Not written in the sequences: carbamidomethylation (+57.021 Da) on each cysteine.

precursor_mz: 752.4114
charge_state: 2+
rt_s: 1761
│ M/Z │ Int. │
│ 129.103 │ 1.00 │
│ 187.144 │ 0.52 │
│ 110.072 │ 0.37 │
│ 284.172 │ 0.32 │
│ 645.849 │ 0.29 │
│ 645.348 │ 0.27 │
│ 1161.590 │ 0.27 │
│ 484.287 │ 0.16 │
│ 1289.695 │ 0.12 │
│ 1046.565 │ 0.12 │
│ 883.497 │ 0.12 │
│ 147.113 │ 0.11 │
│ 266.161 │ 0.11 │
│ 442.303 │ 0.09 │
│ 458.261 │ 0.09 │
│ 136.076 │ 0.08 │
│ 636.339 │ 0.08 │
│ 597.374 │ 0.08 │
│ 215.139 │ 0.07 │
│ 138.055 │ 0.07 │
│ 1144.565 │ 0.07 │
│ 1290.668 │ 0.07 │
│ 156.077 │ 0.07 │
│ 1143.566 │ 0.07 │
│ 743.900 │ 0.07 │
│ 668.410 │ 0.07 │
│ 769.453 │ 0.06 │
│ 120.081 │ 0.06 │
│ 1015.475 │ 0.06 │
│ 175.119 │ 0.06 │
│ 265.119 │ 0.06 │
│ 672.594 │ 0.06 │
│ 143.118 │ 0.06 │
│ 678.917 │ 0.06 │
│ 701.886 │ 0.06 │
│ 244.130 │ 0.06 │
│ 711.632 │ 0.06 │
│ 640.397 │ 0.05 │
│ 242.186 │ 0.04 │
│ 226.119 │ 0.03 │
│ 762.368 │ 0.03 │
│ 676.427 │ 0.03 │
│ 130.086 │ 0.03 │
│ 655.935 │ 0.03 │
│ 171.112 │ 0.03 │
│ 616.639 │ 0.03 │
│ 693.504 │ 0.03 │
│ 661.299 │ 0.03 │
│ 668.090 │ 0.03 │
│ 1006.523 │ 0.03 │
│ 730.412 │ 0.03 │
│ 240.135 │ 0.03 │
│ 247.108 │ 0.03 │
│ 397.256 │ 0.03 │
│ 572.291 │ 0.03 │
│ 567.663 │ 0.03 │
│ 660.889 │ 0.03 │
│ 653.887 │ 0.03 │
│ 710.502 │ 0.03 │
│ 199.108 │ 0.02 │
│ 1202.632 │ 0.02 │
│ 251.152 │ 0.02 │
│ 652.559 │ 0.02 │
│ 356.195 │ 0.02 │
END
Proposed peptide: TLKDYNTALSLHK, confident, 99%
Modified residues: none
Calculated monoisotopic mass: 1502.8093 Da
Precursor mass error: -0.7 ppm
Cleavages seen: 12 of 12
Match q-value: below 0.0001
Protein: RNA-binding protein 12B (RBM12B, Q8IXT5)
Position in protein: 333-345
Taxon: Homo sapiens
Measured neutral mass: 1502.808 Da
Order not shown by the fragments: none
Ions assigned: 129.103 = y1-H2O, 187.144 = a2, 110.072 = imm(H), 284.172 = y2, 645.849 = y11++ isotope, 645.348 = y11++, 1161.590 = y10, 484.287 = y4, 1289.695 = y11, 1046.565 = y9, 883.497 = y8, 147.113 = y1, 266.161 = y2-H2O, 458.261 = b4, 136.076 = imm(Y), 636.339 = y11-H2O++, 597.374 = y5, 215.139 = b2, 1144.565 = y10-NH3, 1143.566 = y10-H2O, 743.900 = precursor-NH3++, 668.410 = y6, 769.453 = y7, 701.886 = y12++, 244.130 = internal-KD, 242.186 = internal-LK, 130.086 = y1-NH3, 397.256 = y3, 572.291 = y10-H2O++, 1202.632 = b11-H2O, 251.152 = internal-LH

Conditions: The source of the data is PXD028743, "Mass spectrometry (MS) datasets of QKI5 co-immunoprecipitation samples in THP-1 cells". Taxon: Homo sapiens. The sample: strain: THP-1; material: nuclear lysate; treatment: anti-QKI5 immunoprecipitation. The enzyme used for digestion was trypsin. Peptides were fragmented with HCD and the spectra were recorded on Q Exactive.